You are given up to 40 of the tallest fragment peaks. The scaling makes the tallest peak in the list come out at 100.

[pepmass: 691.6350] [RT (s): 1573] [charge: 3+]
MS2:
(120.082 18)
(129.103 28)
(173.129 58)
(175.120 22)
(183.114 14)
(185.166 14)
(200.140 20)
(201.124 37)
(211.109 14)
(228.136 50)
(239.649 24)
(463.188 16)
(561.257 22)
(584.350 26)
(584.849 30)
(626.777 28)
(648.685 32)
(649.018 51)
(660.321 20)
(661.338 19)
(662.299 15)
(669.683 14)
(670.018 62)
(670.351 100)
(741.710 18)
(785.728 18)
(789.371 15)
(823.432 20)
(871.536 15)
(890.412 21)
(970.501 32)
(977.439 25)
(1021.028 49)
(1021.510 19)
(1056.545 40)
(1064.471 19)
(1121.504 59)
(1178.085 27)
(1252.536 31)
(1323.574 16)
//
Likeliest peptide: LNMDEFAMGSSTENSHFR
P(correct): 99%
Mods: none; Molecular formula: C86H129N25O31S2; Theoretical neutral mass: 2071.8728 Da; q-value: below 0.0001; Organism: Acididesulfobacillus acetoxydans; Residues the ladder does not order: L1-N2, M3-F6, N14-F17
Annotation: immonium F 120.082, y1 175.120, a2 200.140, b2-NH3 211.109, b2 228.136, int. DEFA 463.188, y10^2 561.257, y11^2 626.777, y5 660.321, y12^2 662.299, y6 789.371, y7 890.412, y8 977.439, y9 1064.471, y10 1121.504, y11 1252.536, y12 1323.574

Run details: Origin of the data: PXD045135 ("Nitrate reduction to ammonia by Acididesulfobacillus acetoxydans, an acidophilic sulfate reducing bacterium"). The sample material stems from Acididesulfobacillus acetoxydans. The sample: strain: DSM 29876; material: cells; medium: anoxic basal medium with glycerol and yeast extract; time: mid-exponential phase; treatment: nitrate as electron acceptor (20 mM nitrate). Proteolysis was carried out with trypsin. Fragmentation was carried out by HCD, with Orbitrap Exploris 480 as the instrument.